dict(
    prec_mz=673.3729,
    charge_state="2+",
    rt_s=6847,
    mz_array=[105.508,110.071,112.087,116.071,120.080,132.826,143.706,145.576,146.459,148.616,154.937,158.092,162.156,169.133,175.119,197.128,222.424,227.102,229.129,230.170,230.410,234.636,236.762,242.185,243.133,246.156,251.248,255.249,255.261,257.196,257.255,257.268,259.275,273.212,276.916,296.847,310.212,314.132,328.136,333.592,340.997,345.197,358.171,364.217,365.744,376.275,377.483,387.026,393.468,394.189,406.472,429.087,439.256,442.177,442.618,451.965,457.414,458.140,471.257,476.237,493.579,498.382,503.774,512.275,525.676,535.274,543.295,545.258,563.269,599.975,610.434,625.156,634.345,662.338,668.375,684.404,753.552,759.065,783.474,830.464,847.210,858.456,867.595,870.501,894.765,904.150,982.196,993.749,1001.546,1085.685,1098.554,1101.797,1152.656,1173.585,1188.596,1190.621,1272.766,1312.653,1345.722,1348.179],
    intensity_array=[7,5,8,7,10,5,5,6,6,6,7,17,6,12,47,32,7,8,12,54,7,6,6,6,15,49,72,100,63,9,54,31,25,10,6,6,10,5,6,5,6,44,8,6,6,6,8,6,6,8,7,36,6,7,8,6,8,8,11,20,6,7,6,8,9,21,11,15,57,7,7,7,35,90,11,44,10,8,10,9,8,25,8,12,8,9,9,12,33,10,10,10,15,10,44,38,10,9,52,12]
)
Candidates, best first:
* (tmt)-DMSVPVLEAR, probability 0.99
Share of listed intensity explained: 37% | Bonds covered: 7 of 9 | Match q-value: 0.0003 | Source protein: Delta-1-pyrroline-5-carboxylate synthase (A0A3Q2GMN9) | Position in protein: 132-141
Fragment assignments: 662.34 -> b4; 563.27 -> b3; 230.17 -> whole tag; 246.16 -> y2; 175.12 -> y1; 345.20 -> b1; 684.40 -> y6; 634.35 -> a4; 1001.55 -> y9; 858.46 -> b6; 535.27 -> a3; 476.24 -> b2; 158.09 -> y1-NH3; 545.26 -> b3-H2O; 870.50 -> y8; 229.13 -> y2-NH3; 471.26 -> y4-NH3; 783.47 -> y7; 310.21 -> internal PVL; 830.46 -> a6; 358.17 -> y3-NH3; 112.09 -> immonium R-NH3; 439.26 -> internal PVLE

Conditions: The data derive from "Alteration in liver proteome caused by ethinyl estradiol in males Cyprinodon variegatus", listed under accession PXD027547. Taxon: Cyprinodon variegatus. Proteolysis was carried out with trypsin. The experiment used LTQ Orbitrap Elite as its mass spectrometer.